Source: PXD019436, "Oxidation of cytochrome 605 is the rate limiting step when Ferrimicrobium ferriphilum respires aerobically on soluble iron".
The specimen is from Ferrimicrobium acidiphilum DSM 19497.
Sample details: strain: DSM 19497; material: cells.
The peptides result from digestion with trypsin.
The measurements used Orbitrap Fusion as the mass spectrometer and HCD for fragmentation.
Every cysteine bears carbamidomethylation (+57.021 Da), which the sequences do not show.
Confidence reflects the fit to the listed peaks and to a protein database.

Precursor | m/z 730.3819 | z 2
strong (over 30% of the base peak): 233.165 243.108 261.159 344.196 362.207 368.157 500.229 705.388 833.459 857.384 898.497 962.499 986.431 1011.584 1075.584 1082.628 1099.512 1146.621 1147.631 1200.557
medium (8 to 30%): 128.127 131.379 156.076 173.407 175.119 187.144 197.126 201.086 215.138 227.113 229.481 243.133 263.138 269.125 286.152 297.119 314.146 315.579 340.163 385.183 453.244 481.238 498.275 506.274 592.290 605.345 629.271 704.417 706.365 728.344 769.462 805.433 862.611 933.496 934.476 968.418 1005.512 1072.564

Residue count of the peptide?
Length: 14 residues.

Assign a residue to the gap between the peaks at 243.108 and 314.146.
The step is 71.038; alanine (A) has residue mass 71.037 and matches it.

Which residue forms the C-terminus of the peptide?
R, arginine.

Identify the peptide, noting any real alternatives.
AGNAALEEVVM[+15.9949]ALR
Est. probability: 0.99
Next best: none

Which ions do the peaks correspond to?
1075.58 y9, 962.50 y8, 1011.58 y9-CH4SO, 1147.63 y10 iso1, 898.50 y8-CH4SO, 243.11 b3, 368.16 b5-NH3, 833.46 y7, 1146.62 y10, 1082.63 y10-CH4SO, 314.15 b4, 385.18 b5, 605.35 y5, 297.12 b4-NH3, 769.46 y7-CH4SO, 506.27 y4, 481.24 b6-NH3, 286.15 a4, 498.28 b6, 175.12 y1, 704.42 y6